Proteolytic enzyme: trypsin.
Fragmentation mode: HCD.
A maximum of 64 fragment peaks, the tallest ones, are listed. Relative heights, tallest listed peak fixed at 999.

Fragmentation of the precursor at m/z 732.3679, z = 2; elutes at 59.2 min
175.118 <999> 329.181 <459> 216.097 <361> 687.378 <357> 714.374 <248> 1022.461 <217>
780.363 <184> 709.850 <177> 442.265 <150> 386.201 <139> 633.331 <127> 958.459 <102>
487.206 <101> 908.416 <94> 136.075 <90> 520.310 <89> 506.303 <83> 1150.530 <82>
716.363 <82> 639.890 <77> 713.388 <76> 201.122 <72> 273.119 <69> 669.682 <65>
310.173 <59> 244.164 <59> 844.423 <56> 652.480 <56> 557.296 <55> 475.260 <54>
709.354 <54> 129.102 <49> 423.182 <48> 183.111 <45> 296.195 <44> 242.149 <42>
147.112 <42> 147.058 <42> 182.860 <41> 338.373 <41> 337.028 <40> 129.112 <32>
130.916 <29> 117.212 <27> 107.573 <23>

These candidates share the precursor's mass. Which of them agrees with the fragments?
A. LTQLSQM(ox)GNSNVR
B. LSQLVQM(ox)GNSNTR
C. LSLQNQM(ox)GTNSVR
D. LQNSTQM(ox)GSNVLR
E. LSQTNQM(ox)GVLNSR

C

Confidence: firm
Marked peaks: 175.118 is y1, 475.260 is y4, 633.331 is y6, 780.363 is y7, 908.416 is y8, 1022.461 is y9, 1150.530 is y10, 201.122 is b2, 442.265 is b4, 716.363 is y7-CH4SO, 844.423 is y8-CH4SO, 958.459 is y9-CH4SO, 183.111 is b2-H2O, 296.195 is b3-H2O, 273.119 is internal-GTN, 329.181 is internal-SLQ, 129.112 is immonium R